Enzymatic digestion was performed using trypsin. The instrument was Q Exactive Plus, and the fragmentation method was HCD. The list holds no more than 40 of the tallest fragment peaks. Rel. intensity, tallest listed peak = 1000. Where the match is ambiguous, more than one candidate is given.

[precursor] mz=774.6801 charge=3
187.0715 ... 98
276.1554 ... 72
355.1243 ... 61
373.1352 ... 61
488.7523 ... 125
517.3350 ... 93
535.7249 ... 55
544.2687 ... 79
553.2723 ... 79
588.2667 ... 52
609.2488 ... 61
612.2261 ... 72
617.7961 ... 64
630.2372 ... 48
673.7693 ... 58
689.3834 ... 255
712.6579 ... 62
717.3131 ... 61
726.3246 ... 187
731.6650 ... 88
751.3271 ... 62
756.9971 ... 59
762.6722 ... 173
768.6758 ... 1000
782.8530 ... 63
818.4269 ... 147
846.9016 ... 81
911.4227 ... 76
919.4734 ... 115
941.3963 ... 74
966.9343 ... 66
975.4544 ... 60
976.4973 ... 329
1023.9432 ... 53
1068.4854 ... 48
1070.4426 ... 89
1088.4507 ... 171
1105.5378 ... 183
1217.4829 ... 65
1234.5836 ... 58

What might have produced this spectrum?
EGGEQEKSNEQ(+0.98)EGTEGDKIEK
Est. probability: 0.99

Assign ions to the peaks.
187.07 = b2; 276.16 = y2; 355.12 = b4-H2O; 373.14 = b4; 488.75 = y9^2+; 517.34 = y4; 535.72 = b10-H2O^2+; 544.27 = y10-H2O^2+; 553.27 = y10^2+; 609.25 = b11^2+; 612.23 = b6-H2O; 617.80 = y11^2+; 630.24 = b6; 673.77 = b12^2+; 689.38 = y6; 712.66 = y19^3+; 731.67 = y20^3+; 768.68 = p-H2O^3+; 782.85 = y14^2+; 818.43 = y7; 846.90 = y15^2+; 911.42 = y16^2+; 919.47 = y8; 941.40 = b9-H2O; 966.93 = y17-NH3^2+; 975.45 = y17^2+; 976.50 = y9; 1023.94 = b19^2+; 1068.49 = y19^2+; 1070.44 = b10-H2O; 1088.45 = b10; 1105.54 = y10; 1217.48 = b11; 1234.58 = y11